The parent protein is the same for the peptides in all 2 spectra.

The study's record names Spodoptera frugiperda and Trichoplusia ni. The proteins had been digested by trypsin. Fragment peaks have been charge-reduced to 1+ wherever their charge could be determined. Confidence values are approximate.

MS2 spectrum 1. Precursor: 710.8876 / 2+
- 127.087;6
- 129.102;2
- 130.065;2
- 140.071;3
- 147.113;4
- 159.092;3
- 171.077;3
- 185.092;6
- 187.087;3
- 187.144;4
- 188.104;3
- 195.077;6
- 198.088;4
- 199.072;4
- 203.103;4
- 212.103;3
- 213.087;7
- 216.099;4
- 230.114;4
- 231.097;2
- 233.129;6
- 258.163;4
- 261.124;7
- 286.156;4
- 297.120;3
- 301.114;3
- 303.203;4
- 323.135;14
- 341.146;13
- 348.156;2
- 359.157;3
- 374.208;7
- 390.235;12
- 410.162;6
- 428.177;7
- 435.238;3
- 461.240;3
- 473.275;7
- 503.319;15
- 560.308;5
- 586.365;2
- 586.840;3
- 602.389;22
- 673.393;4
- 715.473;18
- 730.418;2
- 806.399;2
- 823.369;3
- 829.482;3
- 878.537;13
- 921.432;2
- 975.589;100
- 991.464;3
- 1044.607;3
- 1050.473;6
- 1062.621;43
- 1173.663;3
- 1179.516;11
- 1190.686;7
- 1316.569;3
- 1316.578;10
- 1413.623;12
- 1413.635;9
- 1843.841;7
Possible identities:
1) ETQSPYIVLSGVK: confident
Assigned peaks: 147.113 is y1 +K | 303.203 is y3 +GV | 390.235 is y4 +S | 503.319 is y5 +L | 602.389 is y6 +V | 715.473 is y7 +I | 878.537 is y8 +Y | 975.589 is y9 +P | 1062.621 is y10 +S | 1190.686 is y11 +Q | 231.097 is b2 +ET | 359.157 is b3 +Q | 129.102 is y1-H2O | 1044.607 is y10-H2O | 1173.663 is y11-NH3 | 586.840 is y11-H2O^2 | 213.087 is b2-H2O | 341.146 is b3-H2O | 428.177 is b4-H2O | 203.103 is a2 | 185.092 is int SP | 188.104 is int QS-CO | 198.088 is int QS-H2O | 212.103 is int TQ-H2O | 216.099 is int QS | 230.114 is int TQ | 233.129 is int PY-CO | 261.124 is int PY | 348.156 is int SPY | 374.208 is int PYI | 461.240 is int SPYI | 473.275 is int PYIV | 586.365 is int PYIVL | 673.393 is int PYIVLS

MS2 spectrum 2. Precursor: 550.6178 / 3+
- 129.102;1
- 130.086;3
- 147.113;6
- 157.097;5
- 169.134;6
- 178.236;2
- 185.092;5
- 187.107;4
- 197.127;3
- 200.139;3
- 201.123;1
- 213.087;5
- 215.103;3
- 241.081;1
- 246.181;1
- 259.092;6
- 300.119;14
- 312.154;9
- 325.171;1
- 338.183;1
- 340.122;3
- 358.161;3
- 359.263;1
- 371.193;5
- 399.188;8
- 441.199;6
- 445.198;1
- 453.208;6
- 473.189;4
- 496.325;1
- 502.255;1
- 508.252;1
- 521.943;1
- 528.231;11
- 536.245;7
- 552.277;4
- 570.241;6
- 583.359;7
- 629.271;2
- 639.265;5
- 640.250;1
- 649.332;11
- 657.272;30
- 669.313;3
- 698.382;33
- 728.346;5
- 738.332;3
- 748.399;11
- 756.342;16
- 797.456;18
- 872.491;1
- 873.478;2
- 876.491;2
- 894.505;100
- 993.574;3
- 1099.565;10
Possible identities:
1) SPDVEEVPVDSHLVK: confident
Assigned peaks: 147.113 is y1 +K | 246.181 is y2 +V | 359.263 is y3 +L | 496.325 is y4 +H | 583.359 is y5 +S | 698.382 is y6 +D | 797.456 is y7 +V | 894.505 is y8 +P | 993.574 is y9 +V | 185.092 is b2 +SP | 300.119 is b3 +D | 399.188 is b4 +V | 528.231 is b5 +E | 657.272 is b6 +E | 756.342 is b7 +V | 129.102 is y1-H2O | 130.086 is y1-NH3 | 876.491 is y8-H2O | 639.265 is b6-H2O | 738.332 is b7-H2O | 157.097 is a2 | 371.193 is a4 | 728.346 is a7 | 169.134 is int VP-CO | 187.107 is int DV-CO | 197.127 is int VP | 213.087 is int PD | 215.103 is int DV | 241.081 is int EE-H2O | 259.092 is int EE | 312.154 is int PDV | 338.183 is int SHL | 358.161 is int VEE | 441.199 is int PDVE | 453.208 is int DSHL | 473.189 is int DVEE | 536.245 is int PVDSH | 570.241 is int PDVEE | 649.332 is int PVDSHL | 669.313 is int PDVEEV

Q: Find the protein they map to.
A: U4/U6.U5 tri-snRNP-associated protein 1 (LOC113497625, A0A7E5VXF9, Trichoplusia ni).

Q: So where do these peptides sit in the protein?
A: SPDVEEVPVDSHLVK (44-58), ETQSPYIVLSGVK (738-750).

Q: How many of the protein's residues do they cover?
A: Coverage 4% (28/755 residues).